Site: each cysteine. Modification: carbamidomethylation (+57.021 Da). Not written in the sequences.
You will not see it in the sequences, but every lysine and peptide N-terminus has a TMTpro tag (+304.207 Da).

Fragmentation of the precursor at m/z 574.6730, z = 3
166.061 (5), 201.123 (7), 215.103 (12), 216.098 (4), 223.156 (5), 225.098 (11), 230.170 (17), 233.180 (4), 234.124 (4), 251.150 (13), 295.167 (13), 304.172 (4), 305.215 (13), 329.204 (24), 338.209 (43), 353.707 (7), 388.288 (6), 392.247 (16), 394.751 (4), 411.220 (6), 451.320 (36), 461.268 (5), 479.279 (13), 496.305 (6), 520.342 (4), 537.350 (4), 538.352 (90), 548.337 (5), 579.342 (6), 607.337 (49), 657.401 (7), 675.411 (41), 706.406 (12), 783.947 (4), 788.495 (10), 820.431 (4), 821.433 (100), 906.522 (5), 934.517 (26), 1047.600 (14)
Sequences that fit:
- SSQVDILHSK 0.99
Mods: only the fixed ones
Calculated monoisotopic mass: 1720.9969 Da
Precursor error: +0.2 ppm
Matched intensity: 85%
Organism: Rattus norvegicus
Residues the ladder does not order: none
Fragment assignments:
| m/z | ion |
|---|---|
| 215.103 | internal-VD |
| 216.098 | internal-SQ |
| 223.156 | internal-LH-CO |
| 225.098 | internal-HS |
| 251.150 | internal-LH |
| 305.215 | whole tag |
| 329.204 | y3-H2O^2+ |
| 338.209 | y3^2+ |
| 392.247 | b1 |
| 394.751 | y4^2+ |
| 451.320 | y1 |
| 461.268 | b2-H2O |
| 479.279 | b2 |
| 520.342 | y2-H2O |
| 538.352 | y2 |
| 579.342 | a3 |
| 607.337 | b3 |
| 657.401 | y3-H2O |
| 675.411 | y3 |
| 706.406 | b4 |
| 788.495 | y4 |
| 821.433 | b5 |
| 906.522 | a6 |
| 934.517 | b6 |
| 1047.600 | b7 |

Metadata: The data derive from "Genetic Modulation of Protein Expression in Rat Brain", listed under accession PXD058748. Taxonomy: Rattus norvegicus. Conditions of this sample: material: whole brain. The protease used was trypsin. Instrument: Orbitrap Fusion; fragmentation: HCD.